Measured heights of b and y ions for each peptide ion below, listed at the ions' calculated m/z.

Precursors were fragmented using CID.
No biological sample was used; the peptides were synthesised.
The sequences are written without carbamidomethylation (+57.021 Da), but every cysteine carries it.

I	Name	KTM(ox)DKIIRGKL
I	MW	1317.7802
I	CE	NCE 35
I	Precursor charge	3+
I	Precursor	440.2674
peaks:
	132.102 [20] <y1+>
	293.705 [20] <y5++>
	317.218 [20] <y3+>
	350.247 [170] <y6++>
	367.199 [40] <b6++>
	414.295 [629] <y7++>
	471.808 [30] <y8++>
	473.319 [40] <y4+>
	492.212 [140] <b4+>
	501.792 [20] <b8++>
	530.303 [60] <b9++>
	545.326 [100] <y9++>
	586.404 [500] <y5+>
	594.350 [529] <b10++>
	595.850 [999] <y10++>
	620.307 [50] <b5+>
	699.488 [70] <y6+>

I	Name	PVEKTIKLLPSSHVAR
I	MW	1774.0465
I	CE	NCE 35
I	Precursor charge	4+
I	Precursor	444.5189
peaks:
	173.116 [22] <y3++>
	175.119 [56] <y1+>
	197.128 [123] <b2+>
	227.637 [34] <b4++>
	241.645 [191] <y4++>
	246.156 [157] <y2+>
	285.161 [79] <y5++>
	289.500 [11] <y8+++>
	326.171 [101] <b3+>
	327.194 [34] <y9+++>
	328.677 [56] <y6++>
	334.703 [34] <b6++>
	345.224 [393] <y3+>
	369.893 [135] <y10+++>
	373.909 [34] <b10+++>
	377.204 [741] <y7++>
	398.750 [236] <b7++>
	402.920 [45] <b11+++>
	407.587 [90] <y11+++>
	431.931 [101] <b12+++>
	433.746 [359] <y8++>
	454.266 [90] <b4+>
	455.292 [79] <b8++>
	477.617 [180] <b13+++>
	482.283 [168] <y4+>
	483.968 [236] <y13+++>
	490.288 [157] <y9++>
	510.640 [112] <b14+++>
	511.834 [236] <b9++>
	526.982 [640] <y14+++>
	534.319 [56] <b15+++>
	554.335 [999] <y10++>
	555.314 [135] <b5+>
	560.360 [999] <b10++>
	569.315 [168] <y5+>
	603.876 [45] <b11++>
	610.877 [112] <y11++>
	647.392 [112] <b12++>
	656.347 [101] <y6+>
	661.401 [157] <y12++>
	668.398 [67] <b6+>
	715.922 [34] <b13++>
	725.449 [56] <y13++>
	753.400 [314] <y7+>
	796.493 [22] <b7+>
	866.484 [34] <y8+>
	979.568 [22] <y9+>

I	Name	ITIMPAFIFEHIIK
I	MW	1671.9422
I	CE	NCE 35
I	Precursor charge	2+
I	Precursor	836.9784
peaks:
	260.197 [10] <y2+>
	328.223 [50] <b3+>
	373.281 [20] <y3+>
	459.264 [70] <b4+>
	510.340 [50] <y4+>
	607.850 [340] <y10++>
	627.353 [20] <b6+>
	639.382 [40] <y5+>
	650.842 [50] <b11++>
	673.370 [290] <y11++>
	707.384 [30] <b12++>
	729.913 [310] <y12++>
	763.926 [20] <b13++>
	774.422 [70] <b7+>
	780.436 [140] <y13++>
	786.451 [170] <y6+>
	887.506 [30] <b8+>
	899.535 [120] <y7+>
	1034.574 [30] <b9+>
	1046.603 [90] <y8+>
	1117.641 [40] <y9+>
	1214.693 [999] <y10+>
	1300.676 [20] <b11+>
	1345.734 [60] <y11+>
	1413.760 [30] <b12+>
	1458.818 [30] <y12+>
	1526.844 [30] <b13+>

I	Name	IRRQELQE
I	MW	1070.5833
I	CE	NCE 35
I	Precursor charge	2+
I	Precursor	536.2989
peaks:
	270.192 [60] <b2+>
	276.119 [100] <y2+>
	277.680 [80] <b4++>
	342.201 [829] <b5++>
	389.203 [100] <y3+>
	398.743 [260] <b6++>
	426.294 [150] <b3+>
	462.772 [999] <b7++>
	479.757 [80] <y7++>
	518.246 [90] <y4+>
	554.352 [70] <b4+>
	646.304 [30] <y5+>
	683.395 [60] <b5+>
	796.479 [40] <b6+>
	802.405 [220] <y6+>
	924.537 [10] <b7+>

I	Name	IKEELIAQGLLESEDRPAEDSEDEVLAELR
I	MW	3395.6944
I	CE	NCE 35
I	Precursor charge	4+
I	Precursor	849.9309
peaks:
	288.203 [170] <y2+>
	350.721 [10] <y6++>
	399.242 [20] <b7++>
	417.246 [280] <y3+>
	472.756 [30] <y8++>
	488.283 [699] <y4+>
	491.782 [20] <b9++>
	500.271 [40] <b4+>
	548.324 [20] <b10++>
	601.367 [979] <y5+>
	604.866 [40] <b11++>
	613.356 [110] <b5+>
	669.387 [40] <b12++>
	700.435 [270] <y6+>
	702.828 [20] <y12++>
	708.039 [10] <b19+++>
	712.903 [20] <b13++>
	726.440 [70] <b6+>
	730.333 [20] <y19+++>
	746.381 [50] <b20+++>
	775.392 [100] <b21+++>
	777.425 [50] <b14++>
	786.873 [80] <y14++>
	797.477 [40] <b7+>
	818.406 [120] <b22+++>
	829.478 [110] <y7+>
	834.938 [50] <b15++>
	856.749 [70] <b23+++>
	864.924 [20] <y15++>
	867.416 [30] <y23+++>
	891.095 [80] <y24+++>
	899.763 [689] <b24+++>
	912.989 [350] <b16++>
	922.437 [130] <y16++>
	925.535 [50] <b8+>
	928.789 [50] <y25+++>
	932.786 [939] <b25+++>
	944.505 [210] <y8+>
	961.515 [30] <b17++>
	966.484 [20] <y26+++>
	970.480 [999] <b26+++>
	982.557 [30] <b9+>
	986.958 [90] <y17++>
	994.159 [559] <b27+++>
	997.034 [90] <b18++>
	1030.474 [210] <y18++>
	1037.173 [450] <b28+++>
	1052.512 [20] <y28+++>
	1061.555 [220] <b19++>
	1073.547 [40] <y9+>
	1074.868 [40] <b29+++>
	1094.996 [70] <y19++>
	1095.641 [180] <b10+>
	1119.068 [140] <b20++>
	1151.538 [40] <y20++>
	1162.584 [90] <b21++>
	1208.725 [20] <b11+>
	1227.106 [250] <b22++>
	1236.590 [20] <y22++>
	1275.606 [20] <y11+>
	1284.619 [110] <b23++>
	1336.138 [20] <y24++>
	1349.141 [490] <b24++>
	1398.675 [270] <b25++>

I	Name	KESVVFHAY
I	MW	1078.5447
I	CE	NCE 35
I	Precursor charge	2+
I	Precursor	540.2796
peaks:
	182.081 [70] <y1+>
	222.626 [30] <b4++>
	253.118 [130] <y2+>
	258.145 [60] <b2+>
	345.177 [10] <b3+>
	390.177 [140] <y3+>
	414.224 [869] <b7++>
	444.245 [40] <b4+>
	449.743 [999] <b8++>
	543.314 [50] <b5+>
	636.314 [140] <y5+>
	690.382 [250] <b6+>
	735.382 [40] <y6+>
	822.414 [310] <y7+>
	827.441 [260] <b7+>
	898.478 [40] <b8+>
	951.457 [350] <y8+>